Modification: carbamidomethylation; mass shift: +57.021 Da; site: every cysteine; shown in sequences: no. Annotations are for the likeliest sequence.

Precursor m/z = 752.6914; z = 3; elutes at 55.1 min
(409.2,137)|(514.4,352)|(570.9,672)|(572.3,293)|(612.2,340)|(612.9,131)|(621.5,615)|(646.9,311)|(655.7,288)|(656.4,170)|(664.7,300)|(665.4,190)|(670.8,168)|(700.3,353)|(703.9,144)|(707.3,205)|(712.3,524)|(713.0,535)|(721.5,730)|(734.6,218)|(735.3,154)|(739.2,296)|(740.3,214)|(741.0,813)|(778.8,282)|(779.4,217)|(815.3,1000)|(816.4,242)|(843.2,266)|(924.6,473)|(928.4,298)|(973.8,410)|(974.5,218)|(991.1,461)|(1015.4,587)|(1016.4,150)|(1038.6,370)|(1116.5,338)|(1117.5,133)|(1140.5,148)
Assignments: 409.2: y3 +VER(+6.02); 572.3: y4 +Y; 700.3: y5 +Q; 815.3: y6 +D; 928.4: y7 +L; 1015.4: y8 +S; 1116.5: y9 +T; 991.1: y17(2+); 703.9: y18(3+) +Q; 514.4: b9(2+); 1140.5: b10 +I; 570.9: b10(2+); 621.5: b11(2+) +T; 664.7: b12(2+) +S; 721.5: b13(2+) +L; 778.8: b14(2+) +D; 843.2: b15(2+) +Q; 924.6: b16(2+) +Y; 973.8: b17(2+) +V; 1038.6: b18(2+) +E; 707.3: b6-NH3; 612.2: b11-H2O(2+); 712.3: b13-H2O(2+); 816.4: y6 M+1; 1016.4: y8 M+1; 1117.5: y9 M+1
Assignment: FQSSHHSTDITSLDQYVER(+6.02)
Match confidence: 0.99
Monoisotopic mass: 2255.0550 Da; Explained intensity: 71%; Taxon: Mus musculus; Order not shown by the fragments: S3-D9

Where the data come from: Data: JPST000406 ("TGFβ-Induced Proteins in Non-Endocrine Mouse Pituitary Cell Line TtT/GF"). Sample from Mus musculus. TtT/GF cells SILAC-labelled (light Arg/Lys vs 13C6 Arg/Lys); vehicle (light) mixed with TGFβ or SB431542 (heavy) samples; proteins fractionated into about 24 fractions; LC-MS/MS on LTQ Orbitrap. Experimental condition: strain: TtT/GF; material: cultured cells; silac mix: vehicle (light) and TGFβ (heavy); fraction: fraction 8. Protease: trypsin. Acquisition was done on LTQ Orbitrap. Fragment masses are of low resolution, good to about 0.5 m/z.